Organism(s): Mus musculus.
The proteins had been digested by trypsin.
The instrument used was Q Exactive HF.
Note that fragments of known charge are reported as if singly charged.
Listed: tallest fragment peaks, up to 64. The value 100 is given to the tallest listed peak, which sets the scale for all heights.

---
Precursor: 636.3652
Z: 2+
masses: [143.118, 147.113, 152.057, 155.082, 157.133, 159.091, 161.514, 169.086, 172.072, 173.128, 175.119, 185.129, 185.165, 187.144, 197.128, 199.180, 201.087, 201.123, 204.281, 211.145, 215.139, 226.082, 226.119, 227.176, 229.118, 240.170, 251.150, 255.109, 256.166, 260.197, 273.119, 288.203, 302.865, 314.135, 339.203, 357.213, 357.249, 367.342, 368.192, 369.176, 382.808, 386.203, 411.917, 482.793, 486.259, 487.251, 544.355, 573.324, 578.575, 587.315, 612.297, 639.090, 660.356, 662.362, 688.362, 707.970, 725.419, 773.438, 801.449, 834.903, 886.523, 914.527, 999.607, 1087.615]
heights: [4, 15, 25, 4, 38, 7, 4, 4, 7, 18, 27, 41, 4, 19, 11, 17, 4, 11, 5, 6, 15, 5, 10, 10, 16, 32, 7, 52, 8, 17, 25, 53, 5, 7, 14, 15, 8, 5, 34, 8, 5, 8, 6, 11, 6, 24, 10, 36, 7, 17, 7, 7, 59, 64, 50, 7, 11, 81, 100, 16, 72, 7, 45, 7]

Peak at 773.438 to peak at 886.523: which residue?
The step is 113.085; leucine or isoleucine (L/I) has residue mass 113.084 and matches it.

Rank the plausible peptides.
NGTLILSPTDIK (confidence 99%)

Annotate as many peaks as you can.
147.113 y1, 260.197 y2, 573.324 y5, 660.356 y6, 773.438 y7, 886.523 y8, 999.607 y9, 172.072 b2, 273.119 b3, 386.203 b4, 357.213 y3-H2O, 255.109 b3-H2O, 368.192 b4-H2O, 369.176 b4-NH3, 314.135 internal-PTD

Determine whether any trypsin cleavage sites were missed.
Missed sites: 0.

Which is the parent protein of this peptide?
40S small subunit processome assembly factor 1 (Fsaf1, Q8CIL4), residues 261 to 272.

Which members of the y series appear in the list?
y1, y2, y5, y6, y7, y8 and y9.